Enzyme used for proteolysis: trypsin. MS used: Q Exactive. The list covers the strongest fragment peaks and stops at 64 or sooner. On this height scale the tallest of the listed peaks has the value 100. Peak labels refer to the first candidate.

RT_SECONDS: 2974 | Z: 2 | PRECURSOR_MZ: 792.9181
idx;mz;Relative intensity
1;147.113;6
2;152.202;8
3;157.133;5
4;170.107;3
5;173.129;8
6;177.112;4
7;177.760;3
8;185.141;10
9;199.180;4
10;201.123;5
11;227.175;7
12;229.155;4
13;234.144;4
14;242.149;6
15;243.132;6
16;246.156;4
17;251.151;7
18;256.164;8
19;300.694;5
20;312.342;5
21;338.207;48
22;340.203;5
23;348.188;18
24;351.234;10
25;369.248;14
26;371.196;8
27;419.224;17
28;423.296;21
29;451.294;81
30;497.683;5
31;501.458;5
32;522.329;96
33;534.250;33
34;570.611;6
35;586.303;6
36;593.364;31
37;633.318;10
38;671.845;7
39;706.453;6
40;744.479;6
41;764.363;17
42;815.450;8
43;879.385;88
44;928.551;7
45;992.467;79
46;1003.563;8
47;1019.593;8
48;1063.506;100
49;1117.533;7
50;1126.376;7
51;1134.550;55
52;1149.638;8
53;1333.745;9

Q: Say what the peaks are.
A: y1 at 147.113, y2 at 234.144, y3 at 348.188, y4 at 419.224, y5 at 534.250, y6 at 633.318, y7 at 764.363, y8 at 879.385, y9 at 992.467, y10 at 1063.506, y11 at 1134.550, b3 at 338.207, b4 at 451.294, b5 at 522.329, b6 at 593.364, b7 at 706.453, y11-NH3 at 1117.533, y13-H2O(2+) at 671.845, a4 at 423.296, int. LL-CO at 199.180, int. LL at 227.175, int. LAA at 256.164, int. LLAA at 369.248

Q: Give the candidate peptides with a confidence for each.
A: [Gln->pyro-Glu]-QLLLAAIDMVDANSK (0.99)

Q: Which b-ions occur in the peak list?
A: b3, b4, b5, b6 and b7.

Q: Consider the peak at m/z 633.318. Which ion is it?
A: m/z 633.318 is identified as y6, representing the last 6 residues (VDANSK), charge 1+.

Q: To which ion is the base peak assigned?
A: The signal at m/z 1063.506 corresponds to y10, namely the last 10 residues (AIDMVDANSK), charge 1+.

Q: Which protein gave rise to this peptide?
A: 25S rRNA (cytosine-C(5))-methyltransferase NOP2A (NOP2A, Q9FG73), residues 470 to 484; it is shared, with other genes numbering 2.